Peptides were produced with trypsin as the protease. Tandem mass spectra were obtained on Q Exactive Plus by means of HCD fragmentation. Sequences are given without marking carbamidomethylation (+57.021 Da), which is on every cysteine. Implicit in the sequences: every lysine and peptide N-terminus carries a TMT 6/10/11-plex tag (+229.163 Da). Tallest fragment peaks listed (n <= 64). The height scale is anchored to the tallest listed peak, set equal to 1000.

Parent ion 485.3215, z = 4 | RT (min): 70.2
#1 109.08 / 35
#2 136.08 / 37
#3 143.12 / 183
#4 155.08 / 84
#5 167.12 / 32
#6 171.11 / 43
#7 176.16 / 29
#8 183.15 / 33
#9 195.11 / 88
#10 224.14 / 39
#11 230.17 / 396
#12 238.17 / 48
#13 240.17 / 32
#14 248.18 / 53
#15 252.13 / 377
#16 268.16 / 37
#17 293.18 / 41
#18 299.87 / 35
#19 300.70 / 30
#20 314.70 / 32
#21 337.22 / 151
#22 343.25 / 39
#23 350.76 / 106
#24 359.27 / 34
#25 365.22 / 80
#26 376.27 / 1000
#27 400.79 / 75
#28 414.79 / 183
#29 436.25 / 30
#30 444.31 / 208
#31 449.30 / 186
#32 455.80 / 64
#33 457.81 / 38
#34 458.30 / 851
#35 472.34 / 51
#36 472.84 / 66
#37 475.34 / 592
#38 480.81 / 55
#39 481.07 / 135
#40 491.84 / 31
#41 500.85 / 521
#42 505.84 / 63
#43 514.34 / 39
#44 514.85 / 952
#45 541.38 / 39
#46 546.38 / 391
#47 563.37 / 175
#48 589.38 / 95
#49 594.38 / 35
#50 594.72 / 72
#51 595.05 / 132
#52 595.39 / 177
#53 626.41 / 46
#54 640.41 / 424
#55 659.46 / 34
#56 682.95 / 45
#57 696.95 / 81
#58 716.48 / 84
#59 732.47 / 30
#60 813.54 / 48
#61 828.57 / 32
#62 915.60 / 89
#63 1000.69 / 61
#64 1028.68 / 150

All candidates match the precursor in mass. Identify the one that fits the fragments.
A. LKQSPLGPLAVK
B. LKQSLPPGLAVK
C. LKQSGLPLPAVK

B
Matches among the b and y ions: 16 for A, 20 for B and 12 for C.

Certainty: 99%
Annotation: 143.12 = int. GL-CO, 155.08 = int. PG, 167.12 = int. PP-CO, 171.11 = int. GL, 195.11 = int. PP, 230.17 = cleaved tag, 238.17 = y(2)²⁺, 252.13 = int. PPG, 268.16 = int. PGL, 343.25 = b(1), 350.76 = b(2)²⁺, 365.22 = int. LPPG, 376.27 = y(1), 414.79 = b(3)²⁺, 436.25 = int. PPGLA, 449.30 = b(4)-H2O²⁺, 455.80 = y(7)²⁺, 458.30 = b(4)²⁺, 475.34 = y(2), 480.81 = p-H2O⁴⁺, 481.07 = p-NH3⁴⁺, 505.84 = b(5)-H2O²⁺, 514.85 = b(5)²⁺, 546.38 = y(3), 563.37 = b(6)²⁺, 640.41 = b(8)²⁺, 659.46 = y(4), 696.95 = b(9)²⁺, 716.48 = y(5), 732.47 = b(10)²⁺, 813.54 = y(6), 828.57 = b(3), 915.60 = b(4), 1000.69 = a(5), 1028.68 = b(5)